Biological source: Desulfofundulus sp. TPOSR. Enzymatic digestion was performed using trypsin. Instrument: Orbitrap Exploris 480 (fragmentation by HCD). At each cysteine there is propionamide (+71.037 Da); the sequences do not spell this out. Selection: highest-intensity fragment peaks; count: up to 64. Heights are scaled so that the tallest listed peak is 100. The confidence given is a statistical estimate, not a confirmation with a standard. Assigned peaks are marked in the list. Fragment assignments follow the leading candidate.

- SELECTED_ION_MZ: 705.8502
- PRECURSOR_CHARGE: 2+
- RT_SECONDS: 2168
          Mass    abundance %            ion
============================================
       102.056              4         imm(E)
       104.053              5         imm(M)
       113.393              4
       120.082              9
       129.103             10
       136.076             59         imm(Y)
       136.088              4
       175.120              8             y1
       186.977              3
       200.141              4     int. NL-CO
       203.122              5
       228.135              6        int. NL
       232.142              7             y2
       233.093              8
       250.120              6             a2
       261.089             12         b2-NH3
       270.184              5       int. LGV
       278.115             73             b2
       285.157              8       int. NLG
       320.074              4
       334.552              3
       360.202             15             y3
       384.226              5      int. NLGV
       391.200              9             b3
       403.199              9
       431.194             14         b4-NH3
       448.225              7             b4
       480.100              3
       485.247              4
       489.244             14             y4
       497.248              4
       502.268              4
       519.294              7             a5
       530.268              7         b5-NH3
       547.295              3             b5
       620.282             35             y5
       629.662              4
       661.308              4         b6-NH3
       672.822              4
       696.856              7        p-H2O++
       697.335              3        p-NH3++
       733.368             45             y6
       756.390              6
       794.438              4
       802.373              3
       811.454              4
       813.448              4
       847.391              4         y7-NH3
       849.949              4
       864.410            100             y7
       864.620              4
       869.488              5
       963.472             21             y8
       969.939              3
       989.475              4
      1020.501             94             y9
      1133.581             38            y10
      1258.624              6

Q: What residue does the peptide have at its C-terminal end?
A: Arginine, R.

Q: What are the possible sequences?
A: YNLGVMLMEQGR
Match probability: 0.99

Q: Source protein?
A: Tetratricopeptide repeat-containing protein (SAMN02745219_00875, A0A1M6DA09, Desulfofundulus thermosubterraneus), residues 29 to 40.

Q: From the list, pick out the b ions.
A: b2, b3, b4 and b5.

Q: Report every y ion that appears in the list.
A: y1, y2, y3, y4, y5, y6, y7, y8, y9 and y10.